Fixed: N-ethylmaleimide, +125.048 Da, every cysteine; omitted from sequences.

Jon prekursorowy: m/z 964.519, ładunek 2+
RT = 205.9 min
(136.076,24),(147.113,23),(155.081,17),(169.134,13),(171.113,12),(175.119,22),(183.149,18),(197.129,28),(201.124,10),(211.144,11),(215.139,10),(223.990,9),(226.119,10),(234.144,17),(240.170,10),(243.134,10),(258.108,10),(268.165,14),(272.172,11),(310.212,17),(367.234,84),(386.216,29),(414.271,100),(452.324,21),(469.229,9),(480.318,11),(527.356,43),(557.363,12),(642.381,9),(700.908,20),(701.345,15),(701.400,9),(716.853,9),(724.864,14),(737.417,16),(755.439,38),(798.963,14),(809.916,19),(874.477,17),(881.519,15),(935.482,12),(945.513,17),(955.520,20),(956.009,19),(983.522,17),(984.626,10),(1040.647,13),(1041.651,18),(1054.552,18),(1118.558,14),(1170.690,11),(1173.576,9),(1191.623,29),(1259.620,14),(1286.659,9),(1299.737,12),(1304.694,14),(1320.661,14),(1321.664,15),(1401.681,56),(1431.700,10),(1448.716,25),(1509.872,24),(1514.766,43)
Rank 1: [+26.0157]-IGIGIQEHACIDLPGIK [medium, 80%]
Precursor neutral mass: 1927.023 Da
Assignments: 414.27 y4, 367.23 b4, 1401.68 b12, 1514.77 b13, 527.36 y5, 1191.62 y10, 197.13 b2, 1448.72 y12, 147.11 y1, 452.32 a5, 955.52 precursor-H2O^2, 956.01 precursor-NH3^2, 809.92 y14^2, 183.15 internal-LP-CO, 1054.55 y9, 310.21 b3, 945.51 b9, 874.48 b8, 155.08 internal-PG, 983.52 y8, 737.42 b7, 1321.66 y11 iso1, 701.35 b12^2, 268.17 internal-LPG, 1320.66 y11, 724.86 y12^2, 169.13 a2, 171.11 internal-GI, 211.14 internal-LP, 480.32 b5, 258.11 internal-QE, 1431.70 y12-NH3, 1286.66 b11, 642.38 y6, 1173.58 b10

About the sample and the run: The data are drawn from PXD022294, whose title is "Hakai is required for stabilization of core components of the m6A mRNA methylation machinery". Species sampled: Drosophila melanogaster. Conditions of this sample: strain: S2R+; material: cells; genotype: control knockdown (lacZ dsRNA). The digest was prepared with trypsin. Instrument: Q Exactive Plus; fragmentation: HCD.